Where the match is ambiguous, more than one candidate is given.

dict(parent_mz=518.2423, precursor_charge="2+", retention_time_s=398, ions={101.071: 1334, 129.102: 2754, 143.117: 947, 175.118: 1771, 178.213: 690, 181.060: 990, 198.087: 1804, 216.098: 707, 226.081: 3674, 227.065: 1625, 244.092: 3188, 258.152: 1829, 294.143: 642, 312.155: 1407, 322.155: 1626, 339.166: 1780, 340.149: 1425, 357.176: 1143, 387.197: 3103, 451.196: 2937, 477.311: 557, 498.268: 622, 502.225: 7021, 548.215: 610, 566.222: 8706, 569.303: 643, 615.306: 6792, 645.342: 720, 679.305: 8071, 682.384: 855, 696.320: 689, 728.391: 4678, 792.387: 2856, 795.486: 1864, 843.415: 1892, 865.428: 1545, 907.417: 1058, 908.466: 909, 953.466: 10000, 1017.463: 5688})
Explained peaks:
101.071 → a1
175.118 → y1
216.098 → a2
226.081 → b2-H2O
227.065 → b2-NH3
244.092 → b2
322.155 → y2
339.166 → b3-H2O
340.149 → b3-NH3
357.176 → b3
387.197 → y3-CH4SO
451.196 → y3
502.225 → y4-CH4SO
548.215 → y4-H2O
566.222 → y4
615.306 → y5-CH4SO
679.305 → y5
696.320 → b6-H2O
728.391 → y6-CH4SO
792.387 → y6
843.415 → y7-CH4SO
907.417 → y7
ID: QDILDEM(ox)R (99%)
Chemical formula: C41H70N12O17S | Calculated monoisotopic mass: 1034.4703 Da | Mass error: -0.2 ppm | Bond coverage: 7 of 7 | Neutral mass: 1034.470 Da | Order not shown by the fragments: none

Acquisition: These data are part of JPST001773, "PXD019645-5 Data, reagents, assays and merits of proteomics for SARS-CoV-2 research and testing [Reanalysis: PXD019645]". Digestion was done with trypsin. MS instrument: Orbitrap Fusion Lumos.